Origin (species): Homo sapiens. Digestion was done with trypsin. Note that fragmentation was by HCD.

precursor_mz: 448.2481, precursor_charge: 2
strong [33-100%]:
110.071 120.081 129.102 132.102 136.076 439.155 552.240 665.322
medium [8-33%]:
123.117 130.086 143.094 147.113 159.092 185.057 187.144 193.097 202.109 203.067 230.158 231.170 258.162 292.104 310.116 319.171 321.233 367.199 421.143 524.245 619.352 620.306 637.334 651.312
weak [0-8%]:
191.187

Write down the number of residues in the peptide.
Residues: 8.

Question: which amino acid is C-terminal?
Leucine or isoleucine, i.e. L/I.

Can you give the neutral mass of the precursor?
894.482 Da, the result of (m/z minus 1.00728) times 2.

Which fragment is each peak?
- 110.071: imm(H)
- 132.102: y1
- 231.170: y2
- 292.104: b3-18
- 310.116: b3
- 421.143: b4-18
- 439.155: b4
- 524.245: a5
- 552.240: b5
- 665.322: b6

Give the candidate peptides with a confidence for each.
GDHELLVL [99%]

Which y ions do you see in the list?
y1 and y2.